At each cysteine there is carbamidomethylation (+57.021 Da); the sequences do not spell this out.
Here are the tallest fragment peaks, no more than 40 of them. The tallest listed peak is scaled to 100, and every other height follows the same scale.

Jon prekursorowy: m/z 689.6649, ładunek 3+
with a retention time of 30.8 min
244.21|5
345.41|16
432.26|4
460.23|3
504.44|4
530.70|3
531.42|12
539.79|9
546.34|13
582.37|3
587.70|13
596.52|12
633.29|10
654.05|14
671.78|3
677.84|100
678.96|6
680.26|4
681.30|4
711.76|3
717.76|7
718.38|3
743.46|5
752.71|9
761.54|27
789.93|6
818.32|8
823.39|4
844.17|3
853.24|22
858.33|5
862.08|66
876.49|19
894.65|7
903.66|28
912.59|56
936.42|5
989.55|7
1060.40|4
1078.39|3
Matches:
1. M(+15.99)KNDNGFIAALDQSGGSTPK | 99%
PTMs: oxidation on M1
Formula: C86H139N25O32S
Monoisotopic mass: 2065.9739 Da
Cleavages seen: 12 of 19
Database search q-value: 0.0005
Explained peaks: 244.21 (y2) | 345.41 (y3) | 432.26 (y4) | 546.34 (y6) | 633.29 (y7) | 876.49 (y9) | 823.39 (b7) | 936.42 (b8) | 504.44 (b9^2) | 539.79 (b10^2) | 596.52 (b11^2) | 654.05 (b12^2) | 789.93 (b15^2) | 818.32 (b16^2) | 862.08 (b17^2) | 912.59 (b18^2) | 743.46 (y8-18) | 903.66 (b18-18^2) | 587.70 (b11-18^2 or b11-17^2) | 752.71 (b14-18^2 or b14-17^2) | 761.54 (b14^2 or y8) | 853.24 (b17-18^2 or b17-17^2)

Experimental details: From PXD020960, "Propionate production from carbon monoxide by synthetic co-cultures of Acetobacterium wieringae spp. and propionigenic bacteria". The study covers Acetobacterium wieringae and Anaerotignum neopropionicum DSM 3847. Sample details: strain: Acetobacterium wieringae strain JM + Anaerotignum neopropionicum DSM 3847; material: cell pellet; treatment: carbon monoxide with 20 mM acetate; medium: basal medium with 1 mM formate, 0.1 g/L yeast extract, 20 mM acetate, CO/N2/CO2 (50:30:20) headspace; time: day 15; extract: SDS lysate, in-gel trypsin digest; fraction: gel slice 3. Proteolysis: trypsin. For these measurements the instrument was LTQ Orbitrap and fragmentation was done by CID. Fragment tolerance: 0.5 m/z.